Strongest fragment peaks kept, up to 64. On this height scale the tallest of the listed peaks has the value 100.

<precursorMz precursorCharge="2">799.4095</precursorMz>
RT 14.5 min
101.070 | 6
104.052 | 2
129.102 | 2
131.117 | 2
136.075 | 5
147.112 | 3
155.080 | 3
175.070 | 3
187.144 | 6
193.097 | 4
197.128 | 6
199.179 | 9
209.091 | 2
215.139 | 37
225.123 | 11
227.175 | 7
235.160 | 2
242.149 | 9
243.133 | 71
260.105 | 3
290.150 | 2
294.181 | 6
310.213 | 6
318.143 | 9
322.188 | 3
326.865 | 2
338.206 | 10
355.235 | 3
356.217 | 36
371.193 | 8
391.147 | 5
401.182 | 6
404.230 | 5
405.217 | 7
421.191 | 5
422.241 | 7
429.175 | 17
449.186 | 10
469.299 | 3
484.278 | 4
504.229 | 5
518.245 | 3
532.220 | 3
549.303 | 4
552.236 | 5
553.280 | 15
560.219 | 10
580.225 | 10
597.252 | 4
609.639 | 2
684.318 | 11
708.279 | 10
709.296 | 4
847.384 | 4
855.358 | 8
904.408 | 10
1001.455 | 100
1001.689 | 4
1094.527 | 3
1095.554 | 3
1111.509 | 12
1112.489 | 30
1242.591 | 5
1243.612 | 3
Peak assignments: 147.112 -> y1, 294.181 -> y2, 422.241 -> y3, 553.280 -> y4, 684.318 -> y5, 847.384 -> y6, 904.408 -> y7, 1001.455 -> y8, 1242.591 -> y10, 243.133 -> b2, 356.217 -> b3, 469.299 -> b4, 129.102 -> y1-H2O, 404.230 -> y3-H2O, 405.217 -> y3-NH3, 1112.489 -> y9-NH3, 225.123 -> b2-H2O, 338.206 -> b3-H2O, 215.139 -> a2, 155.080 -> int(PG), 199.179 -> int(LI-CO), 227.175 -> int(LI), 242.149 -> int(IQ), 260.105 -> int(MQ), 318.143 -> int(PGY), 355.235 -> int(IIQ), 391.147 -> int(MMQ), 449.186 -> int(PGYM), 580.225 -> int(PGYMM), 708.279 -> int(PGYMMQ), 101.070 -> immonium Q, 104.052 -> immonium M, 136.075 -> immonium Y
Proposed sequence: ELIIQPGYMMQFK (prob. 99%)
Modifications: none | Chemical formula: C74H116N16O19S2 | Theoretical neutral mass: 1596.8044 Da | Bonds covered: 11 of 12 | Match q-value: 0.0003

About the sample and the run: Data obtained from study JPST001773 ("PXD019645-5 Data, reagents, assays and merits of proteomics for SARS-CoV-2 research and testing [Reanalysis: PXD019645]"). The protein sample was treated with trypsin for digestion. Acquisition was done on Orbitrap Fusion Lumos.